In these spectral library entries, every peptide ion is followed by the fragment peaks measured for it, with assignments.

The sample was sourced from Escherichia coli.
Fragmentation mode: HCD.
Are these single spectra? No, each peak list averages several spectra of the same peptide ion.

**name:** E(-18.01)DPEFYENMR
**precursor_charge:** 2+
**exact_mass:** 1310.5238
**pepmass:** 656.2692
Ion m/z	norm. int.	annotation
120.081	199	F immonium
129.103	429
136.076	790	Y immonium
175.119	540	y(1)
199.109	349	int. PE-CO
227.103	999	int. PE
324.119	491	b(3)
420.204	224	y(3)
549.244	371	y(4)
712.310	770	y(5)
859.375	672	y(6)
P(correct): 0.99

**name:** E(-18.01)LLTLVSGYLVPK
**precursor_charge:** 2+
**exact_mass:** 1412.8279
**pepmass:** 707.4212
Ion m/z	norm. int.	annotation
101.071	80
102.055	125
104.053	99
116.071	149
120.081	345
129.103	229	y(1)-H2O
136.076	207	Y immonium
147.113	190	y(1)
155.081	70
157.134	81
159.092	112
169.098	69
169.134	119
175.119	79
183.150	424
185.165	71
187.145	267
197.129	257	a(2)
199.108	109
201.124	88
211.144	219
217.135	101
226.118	84	int. VSG-H2O
226.155	143	y(2)-H2O
227.102	248
229.155	995
230.115	131
230.247	97
244.130	206	int. VSG
244.166	999	y(2)
245.111	74
263.139	70
274.274	68
284.124	72
301.151	100
308.124	105	int. SGY
310.212	86	a(3)
326.207	72	y(3)-NH3
334.176	80	int. GYL
337.223	99
338.207	133	b(3)
342.182	72
343.235	133	y(3)
344.183	90
358.211	73
365.181	158
366.184	220
392.182	210
421.250	720	b(4)-H2O
439.255	424	b(4)
455.265	83
487.286	86
492.282	67
506.335	74
519.290	107
534.330	338	b(5)-H2O
552.340	132	b(5)
583.325	195
619.344	78
651.406	144	b(6)
676.402	68	y(6)
763.437	310	y(7)
862.507	265	y(8)
975.557	105
P(correct): 0.99

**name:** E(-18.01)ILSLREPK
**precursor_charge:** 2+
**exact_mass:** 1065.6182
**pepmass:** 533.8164
Ion m/z	norm. int.	annotation
110.071	28
120.080	28
129.100	77	y(1)-H2O
130.085	22	y(1)-NH3
136.075	24
143.116	91
147.111	71	y(1)
159.076	15
171.111	27
173.127	19
175.117	87
178.306	45
178.325	59
191.083	34
191.115	18
197.126	67	a(2)
218.148	37
226.152	49	y(2)-H2O
237.121	45
244.163	283	y(2)
288.200	999
338.204	35	b(3)
355.195	26	y(3)-H2O
365.212	86	y(6)++
407.225	29	b(4)-H2O
421.754	86	y(7)++
423.730	39
424.767	37
425.241	26
432.738	27
486.264	32	int. SLRE
517.246	33
524.806	30	p-H2O++
525.770	46
529.305	64	y(4)
615.339	48
626.354	25
642.386	72	y(5)
694.419	57	b(6)
711.409	39	y(6)-H2O
712.398	37	y(6)-NH3
727.402	41
729.418	184	y(6)
768.417	26
795.464	134	a(7)
823.457	328	b(7)
842.496	54	y(7)
848.529	45
896.473	62
920.518	27	b(8)
938.517	53
P(correct): 0.99